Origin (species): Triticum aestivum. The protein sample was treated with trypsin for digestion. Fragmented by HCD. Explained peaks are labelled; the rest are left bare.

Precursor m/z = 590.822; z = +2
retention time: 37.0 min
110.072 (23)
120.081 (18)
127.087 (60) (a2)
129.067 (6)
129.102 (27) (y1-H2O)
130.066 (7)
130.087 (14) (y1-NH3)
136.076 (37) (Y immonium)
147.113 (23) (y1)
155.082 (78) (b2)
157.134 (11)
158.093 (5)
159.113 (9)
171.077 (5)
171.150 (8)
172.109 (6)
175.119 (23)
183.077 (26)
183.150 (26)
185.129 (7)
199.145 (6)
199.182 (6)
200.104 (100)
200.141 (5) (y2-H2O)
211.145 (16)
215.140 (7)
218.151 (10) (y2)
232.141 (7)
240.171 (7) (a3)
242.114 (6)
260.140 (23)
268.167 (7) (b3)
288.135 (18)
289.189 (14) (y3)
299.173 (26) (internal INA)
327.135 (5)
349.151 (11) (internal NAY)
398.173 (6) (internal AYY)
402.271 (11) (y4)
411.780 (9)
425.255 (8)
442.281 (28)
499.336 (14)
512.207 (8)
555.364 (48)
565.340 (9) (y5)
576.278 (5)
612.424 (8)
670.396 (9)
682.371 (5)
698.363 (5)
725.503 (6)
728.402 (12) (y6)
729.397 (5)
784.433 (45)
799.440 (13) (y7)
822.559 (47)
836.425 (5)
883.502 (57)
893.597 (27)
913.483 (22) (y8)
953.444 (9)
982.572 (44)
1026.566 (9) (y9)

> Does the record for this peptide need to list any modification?
None.

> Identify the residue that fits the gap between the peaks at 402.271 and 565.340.
gap=163.069; residue=tyrosine (Y); residue mass=163.063

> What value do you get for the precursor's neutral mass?
Applying (m/z − 1.00728) × 2 yields 1179.629 Da.

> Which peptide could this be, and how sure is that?
* GPINAYYLAAK	confident

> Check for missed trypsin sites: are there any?
No missed cleavages.